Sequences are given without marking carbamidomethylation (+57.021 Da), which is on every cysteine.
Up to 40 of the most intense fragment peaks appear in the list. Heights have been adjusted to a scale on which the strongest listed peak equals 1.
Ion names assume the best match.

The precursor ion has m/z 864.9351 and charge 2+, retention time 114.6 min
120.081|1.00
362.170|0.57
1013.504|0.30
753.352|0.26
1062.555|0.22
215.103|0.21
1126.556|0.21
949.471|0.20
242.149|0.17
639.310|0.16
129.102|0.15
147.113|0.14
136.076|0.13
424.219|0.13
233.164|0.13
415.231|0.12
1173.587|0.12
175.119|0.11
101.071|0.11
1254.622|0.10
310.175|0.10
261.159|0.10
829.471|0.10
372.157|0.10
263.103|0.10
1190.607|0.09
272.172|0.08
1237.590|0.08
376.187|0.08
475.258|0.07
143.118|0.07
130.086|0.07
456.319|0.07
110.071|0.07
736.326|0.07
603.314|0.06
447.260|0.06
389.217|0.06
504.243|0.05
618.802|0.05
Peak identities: 147.113 (y1 +K), 310.175 (y2 +Y), 424.219 (y3 +N), 639.310 (y5 +SQ), 753.352 (y6 +N), 1126.556 (y9 +LM[+15.9949]I), 1254.622 (y10 +Q), 215.103 (b2 +VD), 362.170 (b3 +F), 475.258 (b4 +L), 603.314 (b5 +Q), 129.102 (y1-H2O), 130.086 (y1-NH3), 736.326 (y6-NH3), 949.471 (y8-CH4SO), 1062.555 (y9-CH4SO), 1237.590 (y10-NH3), 618.802 (y10-H2O²⁺), 447.260 (a4), 233.164 (int(FL-CO)), 242.149 (int(LQ)), 261.159 (int(FL)), 263.103 (int(DF)), 376.187 (int(DFL)), 389.217 (int(FLQ)), 504.243 (int(DFLQ)), 101.071 (imm. Q), 120.081 (imm. F), 136.076 (imm. Y)
Best candidate: VDFLQLM[+15.9949]INSQNYK
Assignment confidence: very high
Other candidates: n/a
PTMs: oxidation on M7
Formula: C77H121N19O24S
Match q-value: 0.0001
Measured neutral mass: 1727.856 Da
Stretches of unproven order: V1-D2, L6-I8, S10-Q11

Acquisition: Sample origin: Mus musculus. The sample: genotype: wild type; material: intestine; extract: integral membrane fraction (carbonate-extracted); time: adult. Proteins were subjected to digestion with trypsin.